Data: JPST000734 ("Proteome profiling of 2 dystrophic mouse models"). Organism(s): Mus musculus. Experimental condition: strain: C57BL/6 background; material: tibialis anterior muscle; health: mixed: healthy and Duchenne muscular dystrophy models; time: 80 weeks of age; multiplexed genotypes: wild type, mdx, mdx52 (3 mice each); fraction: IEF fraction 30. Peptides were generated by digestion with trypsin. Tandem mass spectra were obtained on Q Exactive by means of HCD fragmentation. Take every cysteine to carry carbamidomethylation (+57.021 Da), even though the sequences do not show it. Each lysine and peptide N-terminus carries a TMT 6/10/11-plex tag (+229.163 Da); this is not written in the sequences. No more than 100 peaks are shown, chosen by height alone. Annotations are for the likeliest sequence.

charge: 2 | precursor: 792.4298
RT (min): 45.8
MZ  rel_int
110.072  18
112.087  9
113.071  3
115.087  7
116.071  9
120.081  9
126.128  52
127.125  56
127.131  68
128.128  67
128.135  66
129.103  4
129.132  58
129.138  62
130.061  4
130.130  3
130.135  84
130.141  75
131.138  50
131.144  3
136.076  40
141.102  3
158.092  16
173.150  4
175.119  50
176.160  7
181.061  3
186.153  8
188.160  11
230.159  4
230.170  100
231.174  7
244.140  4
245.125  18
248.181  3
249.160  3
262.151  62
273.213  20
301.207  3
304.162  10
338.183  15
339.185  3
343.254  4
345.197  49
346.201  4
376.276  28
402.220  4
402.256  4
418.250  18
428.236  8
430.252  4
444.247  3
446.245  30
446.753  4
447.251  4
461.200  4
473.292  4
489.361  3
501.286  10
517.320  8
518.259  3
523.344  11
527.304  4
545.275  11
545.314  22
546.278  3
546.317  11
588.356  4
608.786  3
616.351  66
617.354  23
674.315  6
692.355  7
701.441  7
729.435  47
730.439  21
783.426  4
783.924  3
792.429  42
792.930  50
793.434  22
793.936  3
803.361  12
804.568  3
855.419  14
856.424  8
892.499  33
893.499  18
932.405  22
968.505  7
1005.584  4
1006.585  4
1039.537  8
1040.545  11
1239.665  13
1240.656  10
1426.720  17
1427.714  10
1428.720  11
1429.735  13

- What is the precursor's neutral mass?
  It comes to 1582.845 Da, via (m/z − 1.00728) × 2.

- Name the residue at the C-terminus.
  It is arginine (R).

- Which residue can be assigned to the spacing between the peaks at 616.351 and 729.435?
  The spacing of 113.084 matches leucine or isoleucine (L/I), whose residue mass is 113.084.

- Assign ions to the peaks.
  175.119,y1 +R
262.151,y2 +S
692.355,y6
855.419,y7 +Y
968.505,y8 +I
1039.537,y9 +A
1239.665,y11 +TV
345.197,b1 +D
446.245,b2 +T
545.314,b3 +V
616.351,b4 +A
729.435,b5 +I
892.499,b6 +Y
1005.584,b7 +L
158.092,y1-NH3
244.140,y2-H2O
245.125,y2-NH3
461.200,y4-NH3
428.236,b2-H2O
527.304,b3-H2O
418.250,a2
517.320,a3
588.356,a4
701.441,a5
783.426,precursor-H2O 2+
792.429,precursor 2+
112.087,imm(R-NH3)
136.076,imm(Y)
230.170,intact tag
126.128,reporter ion
127.125,reporter ion
127.131,reporter ion
128.128,reporter ion
128.135,reporter ion
129.132,reporter ion
129.138,reporter ion
130.130,reporter ion
130.135,reporter ion
130.141,reporter ion
131.138,reporter ion
131.144,reporter ion
231.174,intact tag isotope
346.201,b1 isotope
447.251,b2 isotope
546.317,b3 isotope
617.354,b4 isotope
730.439,b5 isotope
783.924,precursor-H2O 2+ isotope
792.930,precursor 2+ isotope
793.434,precursor 2+ 2nd isotope
793.936,precursor 2+ 3rd isotope
856.424,y7 isotope
893.499,b6 isotope
1006.585,b7 isotope
1040.545,y9 isotope

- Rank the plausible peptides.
  DTVAIYLTSESR - confident